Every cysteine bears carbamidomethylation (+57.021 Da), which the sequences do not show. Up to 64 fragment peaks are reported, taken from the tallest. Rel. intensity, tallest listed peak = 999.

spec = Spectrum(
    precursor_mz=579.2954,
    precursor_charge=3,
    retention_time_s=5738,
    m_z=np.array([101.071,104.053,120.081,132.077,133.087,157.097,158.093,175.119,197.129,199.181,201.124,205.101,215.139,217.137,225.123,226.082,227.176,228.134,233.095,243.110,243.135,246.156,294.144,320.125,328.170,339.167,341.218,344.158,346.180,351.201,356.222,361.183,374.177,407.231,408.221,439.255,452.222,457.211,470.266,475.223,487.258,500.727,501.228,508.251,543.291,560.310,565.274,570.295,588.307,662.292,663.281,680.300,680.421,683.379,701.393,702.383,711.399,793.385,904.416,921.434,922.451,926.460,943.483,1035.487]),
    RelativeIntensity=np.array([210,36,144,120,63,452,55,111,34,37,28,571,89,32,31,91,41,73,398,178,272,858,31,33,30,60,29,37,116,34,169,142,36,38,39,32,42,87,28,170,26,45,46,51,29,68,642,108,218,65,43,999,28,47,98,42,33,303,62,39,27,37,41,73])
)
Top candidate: TMLELLNQLDGFDAR 99%
Molecular formula: C75H122N20O25S
Monoisotopic mass: 1734.8611 Da
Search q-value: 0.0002
Source protein: AAA+ ATPase domain-containing protein (AXG93_1952s1040, A0A176WL91)
Location: 312-326
Taxon: Marchantia polymorpha
Measured neutral mass: 1734.864 Da
Fragment assignments:
  175.119 y1
  246.156 y2
  361.183 y3
  508.251 y4
  565.274 y5
  680.300 y6
  793.385 y7
  1035.487 y9
  233.095 b2
  346.180 b3
  475.223 b4
  588.307 b5
  701.393 b6
  158.093 y1-NH3
  344.158 y3-NH3
  662.292 y6-H2O
  904.416 y8-NH3
  452.222 y8-H2O(2+)
  328.170 b3-H2O
  457.211 b4-H2O
  570.295 b5-H2O
  683.379 b6-H2O
  926.460 b8-NH3
  205.101 a2
  560.310 a5
  199.181 internal LL-CO
  215.139 internal LE-CO
  225.123 internal LE-H2O
  227.176 internal LL
  228.134 internal LN
  243.110 internal NQ
  243.135 internal LE
  320.125 internal DGF
  341.218 internal LLN
  374.177 internal MLE
  487.258 internal MLEL
  101.071 imm(Q)
  104.053 imm(M)
  120.081 imm(F)

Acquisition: The sample analysed here came from Marchantia polymorpha. Peptides were generated by digestion with trypsin. MS/MS on Q Exactive, fragmentation by HCD.